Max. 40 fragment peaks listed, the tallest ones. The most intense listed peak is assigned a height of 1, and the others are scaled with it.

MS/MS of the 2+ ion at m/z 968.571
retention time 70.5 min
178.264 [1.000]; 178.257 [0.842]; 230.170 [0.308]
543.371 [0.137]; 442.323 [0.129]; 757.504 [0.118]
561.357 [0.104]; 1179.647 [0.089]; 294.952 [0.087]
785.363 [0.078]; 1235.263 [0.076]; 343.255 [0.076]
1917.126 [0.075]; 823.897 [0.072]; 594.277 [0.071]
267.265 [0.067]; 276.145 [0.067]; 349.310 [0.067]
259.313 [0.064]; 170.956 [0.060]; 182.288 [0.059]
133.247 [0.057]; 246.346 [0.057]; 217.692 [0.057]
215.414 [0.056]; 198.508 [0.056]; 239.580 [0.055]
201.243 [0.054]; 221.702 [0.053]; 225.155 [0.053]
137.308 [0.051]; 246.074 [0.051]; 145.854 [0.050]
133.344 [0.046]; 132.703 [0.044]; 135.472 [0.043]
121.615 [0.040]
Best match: [TMT6plex]-IVTLTPFC[Carbamidomethyl]TIANK[TMT6plex]
Estimated probability: 0.90
Modified residues: a TMT 6/10/11-plex tag on the N-terminus, carbamidomethylation on C8 and a TMT 6/10/11-plex tag on K13
Molecular formula: C83[13C]8H152N18[15N]2O23S
Calculated monoisotopic mass: 1935.1269 Da
Intensity explained: 22%
Cleavages seen: 5 of 12
Measured neutral mass: 1935.127 Da
Fragment matches: 230.170 cleaved tag, 343.255 b1, 442.323 b2, 543.371 b3, 561.357 y3, 757.504 b5, 1179.647 y8

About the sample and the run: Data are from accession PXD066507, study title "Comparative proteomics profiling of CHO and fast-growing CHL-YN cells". The sample under study is from Cricetulus griseus. Sample details: tmt channels: CHO-K1-IgG cells, CHL-YN-IgG cells, lung tissue (triplicates); fraction: 23. Cleavage enzyme: trypsin. Fragmentation by HCD; spectra measured on Orbitrap Fusion Lumos.